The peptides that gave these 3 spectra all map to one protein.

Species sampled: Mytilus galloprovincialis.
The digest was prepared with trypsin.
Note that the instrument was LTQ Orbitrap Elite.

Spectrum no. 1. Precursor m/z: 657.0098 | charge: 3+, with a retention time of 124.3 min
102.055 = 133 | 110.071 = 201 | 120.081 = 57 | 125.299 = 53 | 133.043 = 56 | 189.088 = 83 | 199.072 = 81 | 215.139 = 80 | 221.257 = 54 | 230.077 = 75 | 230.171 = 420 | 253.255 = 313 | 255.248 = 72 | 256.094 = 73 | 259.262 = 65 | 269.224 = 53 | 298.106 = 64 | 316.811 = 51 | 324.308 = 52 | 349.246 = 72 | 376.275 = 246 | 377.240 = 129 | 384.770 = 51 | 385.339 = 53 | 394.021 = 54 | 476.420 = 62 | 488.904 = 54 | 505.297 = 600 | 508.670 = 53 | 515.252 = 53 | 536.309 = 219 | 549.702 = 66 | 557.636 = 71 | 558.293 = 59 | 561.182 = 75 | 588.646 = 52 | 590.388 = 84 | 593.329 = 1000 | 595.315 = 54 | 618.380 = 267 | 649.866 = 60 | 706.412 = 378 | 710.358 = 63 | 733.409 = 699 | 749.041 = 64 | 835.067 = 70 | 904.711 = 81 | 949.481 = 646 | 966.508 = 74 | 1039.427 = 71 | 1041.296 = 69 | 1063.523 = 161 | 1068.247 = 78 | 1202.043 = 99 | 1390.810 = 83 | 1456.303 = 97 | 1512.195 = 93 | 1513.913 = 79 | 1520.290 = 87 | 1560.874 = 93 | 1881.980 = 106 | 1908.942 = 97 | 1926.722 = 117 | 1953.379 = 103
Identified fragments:
376.275: y(1) +K[TMT6plex]
536.309: y(2) +C[Carbamidomethyl]
593.329: y(3) +G
706.412: y(4) +L
377.240: b(1) +[TMT6plex]-F
505.297: b(2) +Q
618.380: b(3) +L
733.409: b(4) +D
949.481: b(6) +TD
1063.523: b(7) +N
349.246: a(1)
590.388: a(3)
230.077: internal-DN
102.055: E immonium
120.081: F immonium
133.043: C(cam) immonium
230.171: cleaved tag
Top candidate: [TMT6plex]-FQLDTDNAELGC[Carbamidomethyl]K[TMT6plex] [99%]

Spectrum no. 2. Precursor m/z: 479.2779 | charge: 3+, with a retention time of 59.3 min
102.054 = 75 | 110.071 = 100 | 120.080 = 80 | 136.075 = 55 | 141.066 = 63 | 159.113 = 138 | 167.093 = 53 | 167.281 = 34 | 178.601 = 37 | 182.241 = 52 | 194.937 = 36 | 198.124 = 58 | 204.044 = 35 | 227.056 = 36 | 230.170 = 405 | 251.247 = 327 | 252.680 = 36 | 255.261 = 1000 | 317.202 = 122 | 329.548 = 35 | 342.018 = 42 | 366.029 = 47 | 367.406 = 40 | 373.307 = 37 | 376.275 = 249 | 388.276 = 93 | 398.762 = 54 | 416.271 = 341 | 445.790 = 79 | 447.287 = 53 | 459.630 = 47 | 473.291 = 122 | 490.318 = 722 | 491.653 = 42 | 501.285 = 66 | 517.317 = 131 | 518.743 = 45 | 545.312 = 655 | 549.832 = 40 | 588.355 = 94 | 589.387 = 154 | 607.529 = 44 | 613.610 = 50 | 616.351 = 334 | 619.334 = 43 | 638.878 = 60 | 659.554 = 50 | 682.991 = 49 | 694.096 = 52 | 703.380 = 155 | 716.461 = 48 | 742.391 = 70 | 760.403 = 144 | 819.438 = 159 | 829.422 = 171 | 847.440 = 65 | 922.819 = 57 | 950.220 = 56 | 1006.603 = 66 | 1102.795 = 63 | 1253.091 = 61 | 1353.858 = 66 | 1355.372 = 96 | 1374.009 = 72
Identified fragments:
376.275: y(1) +K[TMT6plex]
490.318: y(2) +N
589.387: y(3) +V
317.202: b(1) +[TMT6plex]-S
416.271: b(2) +V
545.312: b(3) +E
616.351: b(4) +A
703.380: b(5) +S
760.403: b(6) +G
847.440: b(7) +S
473.291: y(2)-NH3
742.391: b(6)-H2O
829.422: b(7)-H2O
388.276: a(2)
517.317: a(3)
588.355: a(4)
819.438: a(7)
102.054: E immonium
230.170: cleaved tag
Top candidate: [TMT6plex]-SVEASGSVNK[TMT6plex] [99%]

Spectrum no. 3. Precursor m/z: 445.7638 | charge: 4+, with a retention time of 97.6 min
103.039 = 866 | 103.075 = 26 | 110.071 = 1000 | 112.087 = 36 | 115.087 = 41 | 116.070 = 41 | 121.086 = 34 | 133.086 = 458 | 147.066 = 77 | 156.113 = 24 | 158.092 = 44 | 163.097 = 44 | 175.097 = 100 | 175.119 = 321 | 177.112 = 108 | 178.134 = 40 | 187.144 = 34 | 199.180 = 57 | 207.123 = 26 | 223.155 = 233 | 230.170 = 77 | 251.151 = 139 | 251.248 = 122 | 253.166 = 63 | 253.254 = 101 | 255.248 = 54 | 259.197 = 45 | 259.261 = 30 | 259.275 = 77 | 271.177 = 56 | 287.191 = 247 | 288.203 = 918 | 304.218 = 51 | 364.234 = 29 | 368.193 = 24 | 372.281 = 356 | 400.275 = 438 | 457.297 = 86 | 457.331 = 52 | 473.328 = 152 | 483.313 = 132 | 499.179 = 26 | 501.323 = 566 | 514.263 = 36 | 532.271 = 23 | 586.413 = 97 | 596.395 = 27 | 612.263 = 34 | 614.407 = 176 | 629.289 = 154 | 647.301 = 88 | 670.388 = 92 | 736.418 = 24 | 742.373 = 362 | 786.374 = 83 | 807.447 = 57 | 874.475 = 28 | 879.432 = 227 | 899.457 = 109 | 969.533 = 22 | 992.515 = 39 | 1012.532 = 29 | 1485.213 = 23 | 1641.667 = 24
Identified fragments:
175.119: y(1) +R
288.203: y(2) +I
532.271: y(4) +ED
647.301: y(5) +D
287.191: b(1) +[TMT6plex]-G
400.275: b(2) +I
501.323: b(3) +T
614.407: b(4) +L
158.092: y(1)-NH3
271.177: y(2)-NH3
514.263: y(4)-H2O
629.289: y(5)-H2O
786.374: y(6)-NH3
899.457: y(7)-NH3
1012.532: y(8)-NH3
483.313: b(3)-H2O
596.395: b(4)-H2O
259.197: a(1)
372.281: a(2)
473.328: a(3)
586.413: a(4)
223.155: internal-LH-CO
251.151: internal-LH
364.234: internal-LHI
110.071: H immonium
112.087: R-NH3 immonium
230.170: cleaved tag
Top candidate: [TMT6plex]-GITLHIIRDEDIR [99%]

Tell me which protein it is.
VWFD domain-containing protein (MGAL_10B075027, A0A8B6DL53).